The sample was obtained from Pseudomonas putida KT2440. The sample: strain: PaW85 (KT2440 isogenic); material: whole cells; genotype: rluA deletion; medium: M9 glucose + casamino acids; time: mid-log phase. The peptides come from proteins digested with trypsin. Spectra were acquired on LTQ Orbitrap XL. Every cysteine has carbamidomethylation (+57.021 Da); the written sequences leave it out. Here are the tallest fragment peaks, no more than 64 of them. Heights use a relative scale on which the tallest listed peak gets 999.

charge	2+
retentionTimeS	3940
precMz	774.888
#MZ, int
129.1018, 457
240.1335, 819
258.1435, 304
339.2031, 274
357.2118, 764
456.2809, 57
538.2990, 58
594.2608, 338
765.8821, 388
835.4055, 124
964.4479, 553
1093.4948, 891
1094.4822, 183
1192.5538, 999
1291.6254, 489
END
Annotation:
m/z 240.1335: b2-H2O
m/z 258.1435: b2
m/z 339.2031: b3-H2O
m/z 357.2118: b3
m/z 456.2809: b4
m/z 594.2608: y5
m/z 765.8821: precursor-H2O^2
m/z 835.4055: y7
m/z 964.4479: y8
m/z 1093.4948: y9
m/z 1192.5538: y10
m/z 1291.6254: y11
Leading candidate: EKVVEEQLTTCGR - firm, 99%
Calculated mass: 1547.7614 Da; Explained intensity: 90%; From protein: Sugar ABC transporter ATPase (PP_1030, Q88P23); Protein positions: 31-43; Organism: Pseudomonas putida